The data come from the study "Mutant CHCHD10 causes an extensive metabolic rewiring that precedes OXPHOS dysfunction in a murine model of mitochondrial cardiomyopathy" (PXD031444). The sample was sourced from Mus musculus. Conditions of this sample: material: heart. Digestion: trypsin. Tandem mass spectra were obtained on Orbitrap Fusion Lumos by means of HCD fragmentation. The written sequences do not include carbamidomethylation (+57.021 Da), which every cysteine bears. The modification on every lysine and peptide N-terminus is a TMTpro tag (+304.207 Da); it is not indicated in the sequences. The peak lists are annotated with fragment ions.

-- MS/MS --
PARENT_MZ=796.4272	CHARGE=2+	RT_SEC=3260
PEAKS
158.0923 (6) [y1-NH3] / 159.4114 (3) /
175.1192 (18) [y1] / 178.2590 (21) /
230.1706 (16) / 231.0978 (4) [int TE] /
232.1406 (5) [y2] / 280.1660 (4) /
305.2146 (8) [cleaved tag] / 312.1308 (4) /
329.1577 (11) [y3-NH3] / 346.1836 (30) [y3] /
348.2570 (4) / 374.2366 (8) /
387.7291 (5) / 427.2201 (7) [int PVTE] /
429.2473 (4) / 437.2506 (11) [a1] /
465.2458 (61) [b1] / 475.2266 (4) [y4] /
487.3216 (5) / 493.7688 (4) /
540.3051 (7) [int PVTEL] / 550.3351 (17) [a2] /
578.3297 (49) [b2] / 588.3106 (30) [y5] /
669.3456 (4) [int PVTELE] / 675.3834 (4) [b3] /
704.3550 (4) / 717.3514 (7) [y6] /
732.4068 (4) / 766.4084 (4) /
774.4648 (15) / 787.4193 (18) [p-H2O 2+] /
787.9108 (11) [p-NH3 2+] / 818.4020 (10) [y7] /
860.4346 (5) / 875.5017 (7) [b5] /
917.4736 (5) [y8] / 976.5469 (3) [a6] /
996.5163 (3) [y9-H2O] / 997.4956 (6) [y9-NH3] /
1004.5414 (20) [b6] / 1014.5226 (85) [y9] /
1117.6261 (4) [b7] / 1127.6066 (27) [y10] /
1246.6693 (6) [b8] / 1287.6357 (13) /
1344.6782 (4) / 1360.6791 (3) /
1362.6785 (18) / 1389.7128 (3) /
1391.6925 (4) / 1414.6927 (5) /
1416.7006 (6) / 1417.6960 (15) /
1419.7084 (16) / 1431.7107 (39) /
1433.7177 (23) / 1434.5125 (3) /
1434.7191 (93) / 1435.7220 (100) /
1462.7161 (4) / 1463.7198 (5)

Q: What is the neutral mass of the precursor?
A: Computed: 1590.840 Da. Method: (m/z − 1.00728) × 2.

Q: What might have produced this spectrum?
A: CLPVTELENGR (confident, 99%)